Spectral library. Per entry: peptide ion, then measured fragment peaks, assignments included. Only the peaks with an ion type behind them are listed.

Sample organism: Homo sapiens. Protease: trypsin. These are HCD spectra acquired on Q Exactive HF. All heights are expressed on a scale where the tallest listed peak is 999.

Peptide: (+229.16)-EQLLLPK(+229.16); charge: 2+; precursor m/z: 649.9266
230.17 -- 887 (intact tag)
331.22 -- 160 (a1+)
355.23 -- 53 (internal QLL)
359.21 -- 334 (b1+)
376.28 -- 437 (y1+)
459.28 -- 99 (a2+)
473.33 -- 999 (y2+)
487.27 -- 484 (b2+)
572.36 -- 214 (a3+)
586.41 -- 149 (y3+)
600.36 -- 557 (b3+)
685.44 -- 126 (a4+)
699.50 -- 54 (y4+)
713.44 -- 622 (b4+)
826.52 -- 240 (b5+)
Confidence: high, 99%

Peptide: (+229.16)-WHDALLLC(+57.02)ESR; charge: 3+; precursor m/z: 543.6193
110.07 -- 114 (Imm-H)
175.12 -- 73 (y1+)
230.17 -- 999 (intact tag)
262.15 -- 126 (y2+)
277.16 -- 193 (b2++)
334.67 -- 626 (b3++)
370.19 -- 220 (b4++)
551.22 -- 137 (y4+)
664.31 -- 158 (y5+)
668.34 -- 144 (b3+)
739.37 -- 92 (b4+)
777.39 -- 95 (y6+)
Confidence: high, 99%

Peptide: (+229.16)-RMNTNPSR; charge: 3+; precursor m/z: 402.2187
112.09 -- 229 (Imm-R-NH3)
157.10 -- 102 (internal PS-CO)
158.09 -- 226 (y1-NH3+)
175.12 -- 999 (y1+)
180.11 -- 90 (y3++)
185.09 -- 130 (internal PS)
193.64 -- 199 (b1++)
230.17 -- 614 (intact tag)
245.12 -- 85 (y2-NH3+)
262.15 -- 160 (y2+)
342.18 -- 158 (y3-NH3+)
359.20 -- 625 (y3+)
366.70 -- 86 (b4++)
423.73 -- 421 (b5++)
456.22 -- 77 (y4-NH3+)
473.25 -- 121 (y4+)
500.29 -- 213 (b2-NH3+)
614.33 -- 285 (b3-NH3+)
819.38 -- 99 (y7+)
829.42 -- 83 (b5-NH3+)
846.45 -- 91 (b5+)
Confidence: high, 99%

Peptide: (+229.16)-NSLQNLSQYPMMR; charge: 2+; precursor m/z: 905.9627
136.08 -- 287 (Imm-Y)
175.12 -- 309 (y1+)
201.11 -- 108 (internal PM-CO)
229.10 -- 227 (internal PM)
230.17 -- 999 (intact tag)
289.13 -- 185 (y2-NH3+)
316.22 -- 186 (a1+)
344.21 -- 350 (b1+)
403.25 -- 216 (a2+)
431.24 -- 490 (b2+)
516.33 -- 117 (a3+)
517.23 -- 310 (y4-NH3+)
534.25 -- 301 (y4+)
544.33 -- 253 (b3+)
672.39 -- 254 (b4+)
697.32 -- 106 (y5+)
786.43 -- 438 (b5+)
899.51 -- 128 (b6+)
912.41 -- 142 (y7+)
1114.61 -- 111 (b8+)
Confidence: high, 99%